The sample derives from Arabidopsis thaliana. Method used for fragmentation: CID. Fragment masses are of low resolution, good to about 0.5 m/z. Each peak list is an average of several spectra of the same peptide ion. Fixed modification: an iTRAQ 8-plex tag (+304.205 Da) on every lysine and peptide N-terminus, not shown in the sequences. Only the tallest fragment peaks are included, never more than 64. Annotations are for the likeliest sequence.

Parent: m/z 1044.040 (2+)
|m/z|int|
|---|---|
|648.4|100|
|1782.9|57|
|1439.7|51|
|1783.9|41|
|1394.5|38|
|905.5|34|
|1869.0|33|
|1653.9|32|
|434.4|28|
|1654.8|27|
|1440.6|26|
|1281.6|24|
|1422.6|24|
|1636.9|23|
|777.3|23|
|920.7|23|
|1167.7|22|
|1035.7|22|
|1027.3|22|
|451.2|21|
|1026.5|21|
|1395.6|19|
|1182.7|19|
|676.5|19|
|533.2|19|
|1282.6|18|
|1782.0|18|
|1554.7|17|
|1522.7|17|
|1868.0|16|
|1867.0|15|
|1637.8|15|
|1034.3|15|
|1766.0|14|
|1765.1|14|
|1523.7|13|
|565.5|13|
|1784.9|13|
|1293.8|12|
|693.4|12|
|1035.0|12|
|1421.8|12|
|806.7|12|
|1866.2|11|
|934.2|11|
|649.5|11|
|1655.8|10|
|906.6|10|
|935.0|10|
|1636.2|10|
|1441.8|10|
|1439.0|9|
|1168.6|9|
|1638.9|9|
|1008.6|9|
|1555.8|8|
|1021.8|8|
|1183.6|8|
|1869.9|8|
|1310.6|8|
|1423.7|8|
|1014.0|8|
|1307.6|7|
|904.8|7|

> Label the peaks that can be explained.
434.4,b1 or y1-NH3
451.2,y1
533.2,b2
565.5,y2
648.4,b3
649.5,b3+i
676.5,y3-NH3
693.4,y3
777.3,b4
806.7,y4
905.5,b5
906.6,b5+i
920.7,y5
1167.7,b7
1168.6,b7+i
1182.7,y7
1183.6,y7+i
1281.6,b8
1282.6,b8+i
1310.6,y8
1394.5,b9
1395.6,b9+i
1421.8,y9-H2O
1439.7,y9
1440.6,y9+i
1522.7,b10
1523.7,b10+i
1554.7,y10
1555.8,y10+i
1636.9,b11 or y11-NH3
1653.9,y11
1654.8,y11+i

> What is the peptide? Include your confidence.
  EVDEQMMNIQNK	very high

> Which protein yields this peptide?
Tubulin beta-4 chain (TUBB4, P24636), residues 325 to 336.

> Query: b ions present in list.
b2, b3, b4, b5, b7, b8, b9 and b10.

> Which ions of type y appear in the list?
y1, y2, y3, y4, y5, y7, y8, y9, y10 and y11.